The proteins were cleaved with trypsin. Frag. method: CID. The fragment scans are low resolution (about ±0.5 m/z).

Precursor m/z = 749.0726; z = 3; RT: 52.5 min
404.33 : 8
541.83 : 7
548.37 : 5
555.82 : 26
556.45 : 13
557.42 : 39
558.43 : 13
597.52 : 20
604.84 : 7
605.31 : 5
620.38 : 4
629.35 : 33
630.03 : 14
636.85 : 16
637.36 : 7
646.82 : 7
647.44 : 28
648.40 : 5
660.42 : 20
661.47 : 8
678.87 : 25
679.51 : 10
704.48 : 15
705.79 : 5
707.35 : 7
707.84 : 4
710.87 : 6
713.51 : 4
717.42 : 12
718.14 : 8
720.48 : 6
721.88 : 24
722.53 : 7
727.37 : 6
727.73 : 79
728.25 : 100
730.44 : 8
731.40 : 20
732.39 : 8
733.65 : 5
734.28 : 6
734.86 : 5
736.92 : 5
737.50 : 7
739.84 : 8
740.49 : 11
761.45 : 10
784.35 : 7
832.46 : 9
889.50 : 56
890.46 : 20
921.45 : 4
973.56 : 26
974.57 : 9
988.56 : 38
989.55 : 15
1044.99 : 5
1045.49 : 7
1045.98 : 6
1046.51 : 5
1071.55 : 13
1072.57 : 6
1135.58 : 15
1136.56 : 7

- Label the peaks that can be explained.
  404.33 -> b1, 548.37 -> b3, 555.82 -> b8++, 620.38 -> b9-H2O++, 629.35 -> b9++, 636.85 -> y12++, 647.44 -> b4, 648.40 -> b4 isotope, 660.42 -> y6, 661.47 -> y6 isotope, 678.87 -> b10++, 707.35 -> b11++, 720.48 -> a5, 730.44 -> b5-H2O, 740.49 -> y14-H2O++, 761.45 -> y7, 832.46 -> y8, 889.50 -> y9, 890.46 -> y9 isotope, 921.45 -> y18++, 973.56 -> b7, 974.57 -> b7 isotope, 988.56 -> y10, 989.55 -> y10 isotope, 1135.58 -> y11, 1136.56 -> y11 isotope

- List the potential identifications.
  1. (+304.21)-VSGVTPQHM(+15.99)VGATPFAVAR (near certain, 99%)